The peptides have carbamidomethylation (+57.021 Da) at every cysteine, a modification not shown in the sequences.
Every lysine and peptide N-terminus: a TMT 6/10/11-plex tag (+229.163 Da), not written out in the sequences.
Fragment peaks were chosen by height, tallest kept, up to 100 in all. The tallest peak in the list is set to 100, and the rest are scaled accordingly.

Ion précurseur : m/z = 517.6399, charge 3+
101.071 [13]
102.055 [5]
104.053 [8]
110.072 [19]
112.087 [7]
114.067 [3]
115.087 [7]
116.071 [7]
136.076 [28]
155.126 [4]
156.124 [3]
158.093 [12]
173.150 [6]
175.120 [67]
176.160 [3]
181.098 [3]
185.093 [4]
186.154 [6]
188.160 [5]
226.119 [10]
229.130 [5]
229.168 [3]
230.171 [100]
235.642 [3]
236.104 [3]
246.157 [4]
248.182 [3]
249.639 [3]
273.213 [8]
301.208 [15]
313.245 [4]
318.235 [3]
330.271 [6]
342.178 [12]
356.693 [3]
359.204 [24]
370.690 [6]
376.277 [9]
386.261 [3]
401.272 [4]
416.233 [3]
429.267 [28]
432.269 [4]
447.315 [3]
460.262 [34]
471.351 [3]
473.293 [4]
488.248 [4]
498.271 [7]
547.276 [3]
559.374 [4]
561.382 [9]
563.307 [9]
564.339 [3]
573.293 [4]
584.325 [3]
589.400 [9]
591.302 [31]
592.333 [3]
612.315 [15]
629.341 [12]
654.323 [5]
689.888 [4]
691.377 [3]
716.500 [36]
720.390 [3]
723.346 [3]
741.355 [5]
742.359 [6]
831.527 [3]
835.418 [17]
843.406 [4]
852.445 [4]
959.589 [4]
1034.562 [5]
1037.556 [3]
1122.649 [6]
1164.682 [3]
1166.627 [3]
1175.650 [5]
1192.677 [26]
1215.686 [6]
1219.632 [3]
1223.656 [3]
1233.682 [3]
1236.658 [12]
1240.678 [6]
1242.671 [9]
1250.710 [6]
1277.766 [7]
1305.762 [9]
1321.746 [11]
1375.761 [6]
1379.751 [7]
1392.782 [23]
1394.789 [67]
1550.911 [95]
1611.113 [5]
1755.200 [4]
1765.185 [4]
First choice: AQYQDKLAR
Probability correct: 0.99
Calculated monoisotopic mass: 1549.8982 Da | Precursor neutral mass: 1549.898 Da | Order taken from the database: none
Fragment ions: 101.071 imm Q, 112.087 imm R-NH3, 136.076 imm Y, 158.093 y1-NH3, 175.120 y1, 229.130 y2-NH3, 230.171 cleaved tag, 246.157 y2, 273.213 a1, 301.208 b1, 401.272 a2, 429.267 b2, 564.339 a3, 592.333 b3, 716.500 y4, 720.390 b4, 831.527 y5, 835.418 b5, 959.589 y6, 1122.649 y7, 1164.682 a6, 1175.650 b6-NH3, 1192.677 b6, 1233.682 y8-NH3, 1250.710 y8, 1277.766 a7, 1305.762 b7, 1550.911 parent

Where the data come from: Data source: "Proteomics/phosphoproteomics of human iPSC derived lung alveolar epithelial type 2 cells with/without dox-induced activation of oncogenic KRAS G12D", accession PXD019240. The sample is from Homo sapiens. Experimental condition: strain: iPSC line with NKX2-1 GFP and SFTPC tdTomato reporters; material: iPSC-derived alveolar epithelial type 2 cells; genotype: doxycycline-inducible KRAS G12D in AAVS1; extract: whole proteome; tmt mix: doxycycline vs vehicle. The protein sample was treated with trypsin for digestion. The instrument in this experiment was Q Exactive HF-X. These are deconvoluted peaks, so an ion of higher charge, the precursor included, can appear at its 1+ m/z.